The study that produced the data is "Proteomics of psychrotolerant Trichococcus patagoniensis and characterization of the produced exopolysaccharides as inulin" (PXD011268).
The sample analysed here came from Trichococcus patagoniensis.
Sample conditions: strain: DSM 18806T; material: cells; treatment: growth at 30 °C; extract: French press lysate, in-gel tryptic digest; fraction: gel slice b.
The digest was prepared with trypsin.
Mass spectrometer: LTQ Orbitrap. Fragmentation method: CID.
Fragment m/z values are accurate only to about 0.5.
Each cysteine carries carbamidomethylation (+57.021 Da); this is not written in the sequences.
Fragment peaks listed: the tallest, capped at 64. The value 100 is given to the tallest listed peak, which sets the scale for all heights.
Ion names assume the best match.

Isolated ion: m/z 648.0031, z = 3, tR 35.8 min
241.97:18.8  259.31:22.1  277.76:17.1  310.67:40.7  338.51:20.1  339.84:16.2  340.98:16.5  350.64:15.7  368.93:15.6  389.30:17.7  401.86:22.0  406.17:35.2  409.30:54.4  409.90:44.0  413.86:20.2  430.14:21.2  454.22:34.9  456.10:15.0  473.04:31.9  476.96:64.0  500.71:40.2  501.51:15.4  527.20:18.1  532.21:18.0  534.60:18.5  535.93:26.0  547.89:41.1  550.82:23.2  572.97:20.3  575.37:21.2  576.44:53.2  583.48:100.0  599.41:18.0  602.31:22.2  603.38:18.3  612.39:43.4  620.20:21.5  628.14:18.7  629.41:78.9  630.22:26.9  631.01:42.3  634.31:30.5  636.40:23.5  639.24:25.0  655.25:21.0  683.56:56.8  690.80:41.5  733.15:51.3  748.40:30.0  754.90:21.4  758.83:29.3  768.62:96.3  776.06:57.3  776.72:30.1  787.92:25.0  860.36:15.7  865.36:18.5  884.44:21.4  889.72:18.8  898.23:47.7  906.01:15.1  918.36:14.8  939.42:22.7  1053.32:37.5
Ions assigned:
406.17	y3
476.96	y4
576.44	y5
776.06	y7
939.42	b10
1053.32	b12
527.20	b12^2+
683.56	b15^2+
733.15	b16^2+
768.62	b17^2+
898.23	b19^2+
639.24	b14-H2O^2+
Candidate: SMTGHLLGAAGGIEAVACVK - 0.90
Modifications: only the fixed ones | Formula: C82H140N24O26S2 | Theoretical neutral mass: 1940.9812 Da | Mass error: +3.2 ppm | Share of listed intensity explained: 29% | Cleavages seen: 7 of 19 | Taxon: Trichococcus patagoniensis